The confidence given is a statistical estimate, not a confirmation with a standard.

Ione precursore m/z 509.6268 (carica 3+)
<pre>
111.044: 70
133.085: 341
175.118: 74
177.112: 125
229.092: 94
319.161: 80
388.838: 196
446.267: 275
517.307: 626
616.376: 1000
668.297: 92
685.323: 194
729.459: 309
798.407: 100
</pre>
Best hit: NNTGLANILVATLGR 99%
Modifications: none
Formula: C65H115N21O21
Error: +0.6 ppm
Intensity explained: 77%
Backbone bonds with an ion: 7 of 14
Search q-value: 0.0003
Protein: Small ribosomal subunit protein mS27 (MRP13, P12686)
Measured neutral mass: 1525.859 Da
Order not fixed by the main ion series: T3-N7, T12-G14
Labelled peaks: [(175.118, "y1"), (229.092, "b2"), (446.267, "y4"), (517.307, "y5"), (616.376, "y6"), (668.297, "b7-NH3"), (685.323, "b7"), (729.459, "y7"), (798.407, "b8")]

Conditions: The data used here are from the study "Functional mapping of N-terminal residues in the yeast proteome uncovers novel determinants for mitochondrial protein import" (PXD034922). Species of origin: Saccharomyces cerevisiae. The study tests whether N-terminal acetyltransferases NatA, NatB and NatC bind translating ribosomes that make specific sets of proteins, especially mitochondrial precursors for NatC. Protein A-tagged catalytic subunits (Ard1p, Nat3p, Mak3p) were immunoprecipitated by selective translating ribosome affinity purification, with an untagged strain as control. Co-purified proteins were identified by label-free LC-MS/MS in two independent experiments. The sample: strain: BY4741; material: cells; genotype: MAK3-protein A tagged; treatment: bait Mak3p (NatC); extract: IgG affinity purification of translating ribosomes (sel-TRAP). Proteolysis was carried out with trypsin. Spectra from Q Exactive, fragmentation method HCD.